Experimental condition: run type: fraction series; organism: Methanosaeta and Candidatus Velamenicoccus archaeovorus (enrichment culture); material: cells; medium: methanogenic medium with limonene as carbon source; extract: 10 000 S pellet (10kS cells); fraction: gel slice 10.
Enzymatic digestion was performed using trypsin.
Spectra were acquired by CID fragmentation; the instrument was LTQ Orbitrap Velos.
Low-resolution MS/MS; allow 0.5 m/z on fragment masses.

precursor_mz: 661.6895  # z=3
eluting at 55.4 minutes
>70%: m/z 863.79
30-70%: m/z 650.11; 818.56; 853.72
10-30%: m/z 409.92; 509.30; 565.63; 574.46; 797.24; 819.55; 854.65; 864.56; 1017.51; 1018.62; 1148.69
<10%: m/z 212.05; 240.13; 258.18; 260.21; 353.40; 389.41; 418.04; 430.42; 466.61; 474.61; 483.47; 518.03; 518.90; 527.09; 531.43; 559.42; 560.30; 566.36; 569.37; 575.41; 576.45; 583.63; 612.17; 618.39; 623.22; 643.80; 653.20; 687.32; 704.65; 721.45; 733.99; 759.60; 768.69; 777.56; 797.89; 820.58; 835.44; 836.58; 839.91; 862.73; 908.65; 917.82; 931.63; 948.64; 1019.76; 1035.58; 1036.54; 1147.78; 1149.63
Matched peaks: b2-18 (240.13); b2 (258.18); y2 (260.21); y7^2 (409.92); y4 (430.42); b8^2 (483.47); b9-18^2 (518.03); y10^2 (566.36); b10-18^2 (574.46); b16^3 (618.39); y6 (721.45); b13^2 (777.56); b14-18^2 or b14-17^2 (797.24); y7 (818.56); y7 M+1 (819.55); b7-17 (835.44); b7-17 M+1 (836.58); b15-18^2 (853.72); y15^2 (863.79); y8 (931.63)
Candidates, best first:
- QEPPRDEISIPYQGIKI, probability 99%
Molecular formula: C89H143N23O28; Monoisotopic mass: 1982.0473 Da; Precursor error: -0.3 ppm; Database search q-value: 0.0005; Order taken from the database: Q1-E2, P3-E7, Y12-Q13, G14-I15